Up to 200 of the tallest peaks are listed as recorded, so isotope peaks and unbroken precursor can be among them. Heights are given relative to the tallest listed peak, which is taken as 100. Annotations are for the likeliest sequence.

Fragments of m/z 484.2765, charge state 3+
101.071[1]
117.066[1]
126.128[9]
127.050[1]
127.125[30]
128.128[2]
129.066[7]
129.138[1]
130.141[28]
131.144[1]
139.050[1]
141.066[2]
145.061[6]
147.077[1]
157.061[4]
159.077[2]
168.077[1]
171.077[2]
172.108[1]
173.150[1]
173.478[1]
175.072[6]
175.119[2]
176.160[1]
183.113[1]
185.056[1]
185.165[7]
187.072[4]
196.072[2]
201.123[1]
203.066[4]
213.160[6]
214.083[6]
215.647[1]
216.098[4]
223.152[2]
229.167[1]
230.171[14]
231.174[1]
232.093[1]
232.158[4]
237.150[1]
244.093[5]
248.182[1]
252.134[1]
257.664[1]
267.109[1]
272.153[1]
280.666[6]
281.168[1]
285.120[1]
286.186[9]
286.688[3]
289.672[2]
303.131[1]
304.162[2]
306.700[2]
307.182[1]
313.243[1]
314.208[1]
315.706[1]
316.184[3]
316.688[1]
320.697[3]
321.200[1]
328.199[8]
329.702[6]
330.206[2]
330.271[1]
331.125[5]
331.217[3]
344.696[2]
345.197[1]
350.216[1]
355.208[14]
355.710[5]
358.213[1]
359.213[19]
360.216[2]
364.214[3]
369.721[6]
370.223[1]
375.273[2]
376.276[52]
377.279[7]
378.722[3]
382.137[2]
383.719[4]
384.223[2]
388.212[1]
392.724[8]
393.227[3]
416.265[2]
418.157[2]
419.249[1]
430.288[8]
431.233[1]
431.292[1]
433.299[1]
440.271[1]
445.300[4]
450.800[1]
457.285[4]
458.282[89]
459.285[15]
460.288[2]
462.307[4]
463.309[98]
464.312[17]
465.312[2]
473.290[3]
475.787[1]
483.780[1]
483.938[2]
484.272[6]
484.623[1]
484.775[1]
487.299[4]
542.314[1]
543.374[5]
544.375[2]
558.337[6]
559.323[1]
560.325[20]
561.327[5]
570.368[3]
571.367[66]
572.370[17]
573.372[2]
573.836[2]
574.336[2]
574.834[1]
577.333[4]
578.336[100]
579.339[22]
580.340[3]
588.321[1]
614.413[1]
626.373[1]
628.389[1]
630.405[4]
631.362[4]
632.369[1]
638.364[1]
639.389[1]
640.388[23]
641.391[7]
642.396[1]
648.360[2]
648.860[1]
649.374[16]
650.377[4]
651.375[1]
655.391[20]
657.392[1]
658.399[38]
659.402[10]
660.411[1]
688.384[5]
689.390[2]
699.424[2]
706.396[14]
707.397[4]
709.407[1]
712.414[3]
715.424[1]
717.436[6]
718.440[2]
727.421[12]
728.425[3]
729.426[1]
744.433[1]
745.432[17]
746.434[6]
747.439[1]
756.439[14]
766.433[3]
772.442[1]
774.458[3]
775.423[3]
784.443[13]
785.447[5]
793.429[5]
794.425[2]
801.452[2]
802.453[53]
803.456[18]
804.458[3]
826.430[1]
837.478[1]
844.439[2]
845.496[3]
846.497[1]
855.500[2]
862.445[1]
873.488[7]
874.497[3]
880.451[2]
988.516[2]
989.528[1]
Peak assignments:
101.071: internal-GA-CO
117.066: internal-SG-CO
126.128: reporter
127.050: internal-SG-H2O
127.125: reporter
128.128: reporter
129.066: internal-GA
129.138: reporter
130.141: reporter
131.144: reporter
145.061: internal-SG
147.077: internal-SS-CO
157.061: internal-SS-H2O
159.077: internal-AD-CO
175.072: internal-SS
183.113: internal-LS-H2O
185.056: internal-DS-H2O
185.165: internal-VL-CO
187.072: internal-AD
201.123: internal-LS
203.066: internal-DS
213.160: internal-VL
214.083: internal-SSG-H2O
216.098: internal-SGA
223.152: y2-H2O++
230.171: cleaved tag
231.174: cleaved tag isotope
232.093: internal-SSG
232.158: y2++
244.093: internal-GAD
280.666: y3-H2O++
281.168: y3-H2O++ isotope
289.672: y3++
303.131: internal-SSGA
316.184: y4-H2O++
316.688: y4-H2O++ isotope
331.125: internal-SGAD
331.217: a1
344.696: y5-H2O++
345.197: y5-H2O++ isotope
359.213: b1
360.216: b1 isotope
376.276: y1
377.279: y1 isotope
388.212: y6-H2O++
430.288: a2
431.292: a2 isotope
440.271: b2-H2O
445.300: y2-H2O
458.282: b2
459.285: b2 isotope
460.288: b2 2nd isotope
463.309: y2
464.312: y2 isotope
465.312: y2 2nd isotope
543.374: a3
544.375: a3 isotope
560.325: y3-H2O
561.327: y3-H2O isotope
571.367: b3
572.370: b3 isotope
573.372: b3 2nd isotope
578.336: y3
579.339: y3 isotope
580.340: y3 2nd isotope
630.405: a4
631.362: y4-H2O
632.369: y4-H2O isotope
640.388: b4-H2O
641.391: b4-H2O isotope
642.396: b4-H2O 2nd isotope
649.374: y4
650.377: y4 isotope
651.375: y4 2nd isotope
658.399: b4
659.402: b4 isotope
660.411: b4 2nd isotope
688.384: y5-H2O
689.390: y5-H2O isotope
706.396: y5
707.397: y5 isotope
717.436: a5
718.440: a5 isotope
727.421: b5-H2O
728.425: b5-H2O isotope
729.426: b5-H2O 2nd isotope
745.432: b5
746.434: b5 isotope
747.439: b5 2nd isotope
774.458: a6
775.423: y6-H2O
784.443: b6-H2O
785.447: b6-H2O isotope
793.429: y6
794.425: y6 isotope
802.453: b6
803.456: b6 isotope
804.458: b6 2nd isotope
845.496: a7
846.497: a7 isotope
862.445: y7-H2O
873.488: b7
874.497: b7 isotope
880.451: y7
988.516: b8
989.528: b8 isotope
Putative peptide: [TMT6plex]-EVLSSGADSK[TMT6plex]
Posterior probability: 0.99
Modified residues: a TMT 6/10/11-plex tag on the N-terminus and a TMT 6/10/11-plex tag on K10; Theoretical neutral mass: 1449.8081 Da; Precursor error: -0.3 ppm; Bonds covered: 9 of 9; Protein's organism: Chlamydomonas reinhardtii; Measured neutral mass: 1449.808 Da; Order not fixed by the main ion series: none

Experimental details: Organism(s): Chlamydomonas reinhardtii. Sample conditions: material: extracellular vesicles from culture medium. Digestion protease: trypsin. Instrument: Orbitrap Fusion, HCD.